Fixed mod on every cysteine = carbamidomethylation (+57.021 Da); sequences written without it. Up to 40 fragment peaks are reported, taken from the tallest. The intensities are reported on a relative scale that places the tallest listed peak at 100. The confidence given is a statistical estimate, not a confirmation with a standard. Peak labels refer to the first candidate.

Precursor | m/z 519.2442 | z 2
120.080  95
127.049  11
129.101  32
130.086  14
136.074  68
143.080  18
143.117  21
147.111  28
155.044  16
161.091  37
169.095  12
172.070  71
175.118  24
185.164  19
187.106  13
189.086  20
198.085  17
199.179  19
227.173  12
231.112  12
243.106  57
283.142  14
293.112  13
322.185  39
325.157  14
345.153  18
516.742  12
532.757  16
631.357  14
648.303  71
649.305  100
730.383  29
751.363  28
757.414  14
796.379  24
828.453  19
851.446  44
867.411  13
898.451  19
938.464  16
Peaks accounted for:
mz,ion
120.080,Imm-F
155.044,b2-NH3
172.070,b2
175.118,y1
243.106,b3
322.185,y2
648.303,y5
Proposed sequence: GNAFPNDFR [very strong]
Mods: none
Elemental formula: C46H64N14O14
Calculated monoisotopic mass: 1036.4726 Da
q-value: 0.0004
Measured neutral mass: 1036.474 Da
Residues whose order the peaks leave open: G1-N2, P5-D7

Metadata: Digestion of the proteins employed trypsin. Spectra were recorded on Orbitrap Exploris 480 using HCD fragmentation.